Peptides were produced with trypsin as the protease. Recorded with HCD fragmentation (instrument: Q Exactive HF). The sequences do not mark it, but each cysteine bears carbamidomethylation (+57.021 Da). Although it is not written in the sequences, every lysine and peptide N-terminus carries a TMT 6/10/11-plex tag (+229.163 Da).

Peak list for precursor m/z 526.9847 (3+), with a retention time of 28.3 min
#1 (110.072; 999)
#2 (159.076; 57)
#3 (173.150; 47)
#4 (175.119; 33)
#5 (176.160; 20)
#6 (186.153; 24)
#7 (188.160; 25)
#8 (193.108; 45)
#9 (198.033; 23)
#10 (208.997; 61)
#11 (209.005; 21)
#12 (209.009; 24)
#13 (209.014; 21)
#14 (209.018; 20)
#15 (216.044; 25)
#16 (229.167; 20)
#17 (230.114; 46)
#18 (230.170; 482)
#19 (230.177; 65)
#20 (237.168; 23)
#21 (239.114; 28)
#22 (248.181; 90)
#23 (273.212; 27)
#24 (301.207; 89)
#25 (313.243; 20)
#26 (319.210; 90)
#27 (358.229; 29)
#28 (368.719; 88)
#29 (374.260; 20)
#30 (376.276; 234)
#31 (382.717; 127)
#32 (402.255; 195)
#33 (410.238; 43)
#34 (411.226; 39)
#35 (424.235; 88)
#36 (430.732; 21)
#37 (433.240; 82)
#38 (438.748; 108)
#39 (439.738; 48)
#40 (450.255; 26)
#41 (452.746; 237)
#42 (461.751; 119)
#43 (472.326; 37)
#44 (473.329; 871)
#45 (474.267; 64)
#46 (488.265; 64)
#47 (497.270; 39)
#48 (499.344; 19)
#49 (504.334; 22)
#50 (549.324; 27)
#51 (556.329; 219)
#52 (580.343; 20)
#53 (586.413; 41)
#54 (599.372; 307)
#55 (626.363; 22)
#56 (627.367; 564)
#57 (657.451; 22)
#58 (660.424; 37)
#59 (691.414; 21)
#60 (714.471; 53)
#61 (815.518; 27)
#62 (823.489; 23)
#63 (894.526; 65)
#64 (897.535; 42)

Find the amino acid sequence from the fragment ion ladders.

At charge 3+, a precursor m/z of 526.9847 gives a neutral mass of 1577.932 Da.

y ladder, starting at 19.018 for water plus a proton, read from the C-terminus:
y1 376.276: +357.258 = K(+229.16)
y2 473.329: +97.053 = P
y3 586.413: +113.084 = L/I
y4 657.451: +71.038 = A
y5 714.471: +57.020 = G
y6 815.518: +101.047 = T
Difference between MH+ and the last y ion: 763.42 = a stretch of undetermined residues

We read the b series from the N-terminus, starting from a proton (1.007):
b1 301.207: +300.200 = A with the terminal +229.16
b2 402.255: +101.048 = T
b4 556.329: +154.074 = a mass that would fit G + P
b5 627.367: +71.038 = A

Between the cleavages of b 627.367 and y 815.518, by the precursor mass: 137.06 = H

Result: AT[gap 154.074]AHTGALPK, incomplete where a mass is shown. Leu and Ile weigh the same, so both are written L.

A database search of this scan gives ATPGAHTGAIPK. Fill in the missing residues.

154.074 Da is PG, whose residues add up to 154.074.
The peptide's calculated mass is 1577.930 Da.

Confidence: very strong
Assignments: 110.072 [imm. H], 159.076 [int. TG], 230.114 [int. TGA], 230.170 [intact tag], 237.168 [y2^2], 239.114 [int. HT], 273.212 [a1], 301.207 [b1], 374.260 [a2], 376.276 [y1], 382.717 [b6^2], 402.255 [b2], 424.235 [b7-H2O^2], 433.240 [b7^2], 452.746 [b8-H2O^2], 461.751 [b8^2], 473.329 [y2], 488.265 [b9-H2O^2], 497.270 [b9^2], 556.329 [b4], 580.343 [y10-H2O^2], 586.413 [y3], 599.372 [a5], 627.367 [b5], 657.451 [y4], 714.471 [y5], 815.518 [y6]